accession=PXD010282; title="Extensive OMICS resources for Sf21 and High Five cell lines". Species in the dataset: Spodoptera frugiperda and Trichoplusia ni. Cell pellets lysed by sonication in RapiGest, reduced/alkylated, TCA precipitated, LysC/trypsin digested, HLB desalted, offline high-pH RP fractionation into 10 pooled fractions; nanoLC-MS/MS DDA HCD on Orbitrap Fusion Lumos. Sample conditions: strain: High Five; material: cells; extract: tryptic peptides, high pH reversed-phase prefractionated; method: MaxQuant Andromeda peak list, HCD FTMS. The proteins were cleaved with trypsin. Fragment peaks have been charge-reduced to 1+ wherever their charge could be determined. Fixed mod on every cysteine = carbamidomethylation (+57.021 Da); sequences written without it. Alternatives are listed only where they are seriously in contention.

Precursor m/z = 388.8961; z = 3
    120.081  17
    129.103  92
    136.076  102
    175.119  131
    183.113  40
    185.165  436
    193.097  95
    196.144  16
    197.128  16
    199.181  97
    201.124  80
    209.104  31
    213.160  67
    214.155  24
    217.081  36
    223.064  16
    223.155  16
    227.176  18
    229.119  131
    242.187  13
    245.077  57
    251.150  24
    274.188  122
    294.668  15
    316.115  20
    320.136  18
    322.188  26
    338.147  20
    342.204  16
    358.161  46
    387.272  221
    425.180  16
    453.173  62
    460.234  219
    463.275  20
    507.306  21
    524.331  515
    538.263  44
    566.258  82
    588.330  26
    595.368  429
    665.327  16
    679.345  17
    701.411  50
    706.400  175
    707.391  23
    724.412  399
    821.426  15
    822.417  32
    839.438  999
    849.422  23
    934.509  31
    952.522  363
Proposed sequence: VILDEAHIVR
Confidence: 0.99
Formula: C52H89N15O15
Precursor mass error: +0.2 ppm
Intensity explained: 83%
Protein match: Transcription termination factor 2 (LOC113504924, A0A7E5WR48)
Protein's organism: Trichoplusia ni
Observed mass: 1163.666 Da
Fragment annotation:
| m/z | ion |
|---|---|
| 175.119 | y1 |
| 185.165 | a2 |
| 199.181 | internal-IL-CO |
| 201.124 | internal-LD-CO |
| 209.104 | internal-AH |
| 213.160 | b2 |
| 217.081 | internal-DE-CO |
| 223.155 | internal-HI-CO |
| 227.176 | internal-IL |
| 229.119 | internal-LD |
| 245.077 | internal-DE |
| 251.150 | internal-HI |
| 274.188 | y2 |
| 316.115 | internal-DEA |
| 320.136 | internal-EAH-H2O |
| 322.188 | internal-AHI |
| 338.147 | internal-EAH |
| 342.204 | internal-ILD |
| 358.161 | internal-LDE |
| 387.272 | y3 |
| 453.173 | internal-DEAH |
| 507.306 | y4-NH3 |
| 524.331 | y4 |
| 595.368 | y5 |
| 706.400 | y6-H2O |
| 707.391 | y6-NH3 |
| 724.412 | y6 |
| 821.426 | y7-H2O |
| 822.417 | y7-NH3 |
| 839.438 | y7 |
| 934.509 | y8-H2O |
| 952.522 | y8 |